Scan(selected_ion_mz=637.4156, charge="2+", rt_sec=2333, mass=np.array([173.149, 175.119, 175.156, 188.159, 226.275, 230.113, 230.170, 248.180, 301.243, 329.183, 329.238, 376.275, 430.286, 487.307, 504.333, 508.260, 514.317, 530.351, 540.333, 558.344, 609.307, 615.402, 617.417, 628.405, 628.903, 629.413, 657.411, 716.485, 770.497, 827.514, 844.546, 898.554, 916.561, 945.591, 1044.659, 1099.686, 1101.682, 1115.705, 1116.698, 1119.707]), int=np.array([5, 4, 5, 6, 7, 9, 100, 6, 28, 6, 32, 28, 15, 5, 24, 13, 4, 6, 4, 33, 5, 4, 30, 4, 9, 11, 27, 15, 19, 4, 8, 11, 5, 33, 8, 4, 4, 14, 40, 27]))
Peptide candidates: {"(+229.16)-VTQVLQK(+229.16)": "99%"}
Mods: a TMT 6/10/11-plex tag on the N-terminus and a TMT 6/10/11-plex tag on K7 | Mass error: -0.4 ppm | Matched intensity: 74% | Backbone bonds with an ion: 6 of 6 | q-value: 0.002 | From protein: G-protein coupled receptor 39 (GPR39, O43194) | Neutral mass: 1272.817 Da | Order taken from the database: none
Peak identities: 230.113 [internal-TQ], 230.170 [cleaved tag], 301.243 [a(1)], 329.183 [internal-TQV], 329.238 [b(1)], 376.275 [y(1)], 430.286 [b(2)], 487.307 [y(2)-NH3], 504.333 [y(2)], 530.351 [a(3)], 540.333 [b(3)-H2O], 558.344 [b(3)], 617.417 [y(3)], 628.405 [parent-H2O^2], 628.903 [parent-NH3^2], 629.413 [a(4)], 657.411 [b(4)], 716.485 [y(4)], 770.497 [b(5)], 827.514 [y(5)-NH3], 844.546 [y(5)], 898.554 [b(6)], 945.591 [y(6)]

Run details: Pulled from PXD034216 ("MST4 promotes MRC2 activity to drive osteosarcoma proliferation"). The biological source of the sample is Homo sapiens. Sample details: strain: SaOS-2; material: osteosarcoma cells; tmt mix: MST4 overexpression and empty vector control, three replicates each. Protein cleavage by trypsin. The measurements used Orbitrap Fusion as the mass spectrometer and HCD for fragmentation.